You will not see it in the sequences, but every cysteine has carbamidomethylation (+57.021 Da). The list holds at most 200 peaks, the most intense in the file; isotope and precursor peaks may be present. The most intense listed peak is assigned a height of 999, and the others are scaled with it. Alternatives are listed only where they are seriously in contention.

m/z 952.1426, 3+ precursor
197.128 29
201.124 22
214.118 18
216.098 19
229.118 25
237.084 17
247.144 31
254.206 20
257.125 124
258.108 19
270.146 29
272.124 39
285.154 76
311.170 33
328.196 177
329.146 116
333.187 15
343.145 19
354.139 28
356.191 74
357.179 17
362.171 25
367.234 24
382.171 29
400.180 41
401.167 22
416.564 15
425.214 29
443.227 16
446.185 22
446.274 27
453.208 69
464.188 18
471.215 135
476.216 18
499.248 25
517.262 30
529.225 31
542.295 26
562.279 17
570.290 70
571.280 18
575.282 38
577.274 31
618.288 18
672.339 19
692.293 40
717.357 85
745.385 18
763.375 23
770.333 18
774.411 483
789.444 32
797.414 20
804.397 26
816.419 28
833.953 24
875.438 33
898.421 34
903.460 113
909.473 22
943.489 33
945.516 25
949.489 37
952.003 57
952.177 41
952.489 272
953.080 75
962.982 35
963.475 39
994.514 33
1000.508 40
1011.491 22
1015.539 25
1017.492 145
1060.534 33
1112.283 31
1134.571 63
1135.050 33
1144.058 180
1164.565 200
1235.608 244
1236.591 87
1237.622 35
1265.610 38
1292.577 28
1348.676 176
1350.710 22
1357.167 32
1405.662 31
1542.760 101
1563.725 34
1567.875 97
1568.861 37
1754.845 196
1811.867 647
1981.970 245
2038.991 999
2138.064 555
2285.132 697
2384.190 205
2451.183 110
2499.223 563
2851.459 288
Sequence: AAGGVDVFVGGIGPDGHIAFNEPGSSLASR
ID confidence: confident, 99%
Other contenders: none in contention
Modified residues: none | Chemical formula: C125H192N36O41 | Calculated monoisotopic mass: 2853.4046 Da | Explained intensity: 72% | Backbone bonds with an ion: 19 of 29 | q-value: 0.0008 | Protein: Glucosamine-6-phosphate isomerase (NEMVEDRAFT_v1g180131, A7RND1) | Protein's organism: Nematostella vectensis | Measured neutral mass: 2853.406 Da | Stretches of unproven order: A1-G4, P14-D15, G16-H17, P23-S26, A28-R30
Annotated peaks:
ion	m/z
int SL	201.12
int GGV	214.12
int VF	247.14
b4	257.13
int GVD	272.12
int AGGV	285.15
a5	328.20
int GGVD	329.15
y3	333.19
b5	356.19
int DVF	362.17
y9-H2O++	443.23
y4	446.27
b6-H2O	453.21
b6	471.22
a7	542.30
b7	570.29
b8	717.36
y15-NH3++	763.38
y8	774.41
b9	816.42
y9	903.46
y19++	962.98
y19++ isotope	963.48
y21-NH3++	1011.49
y10	1017.49
y22-H2O++	1060.53
y23-NH3++	1134.57
y11	1164.57
y12	1235.61
y13	1348.68
y15	1542.76
y17	1754.85
y18	1811.87
y20	1981.97
y21	2038.99
y22	2138.06
y23	2285.13
y24	2384.19
y25	2499.22

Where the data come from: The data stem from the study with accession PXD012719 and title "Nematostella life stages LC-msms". The sample derives from Nematostella vectensis. The proteins were cleaved with trypsin. Measured on Q Exactive. The peak lists were processed by MaxQuant, which moves fragments of known charge to their 1+ m/z.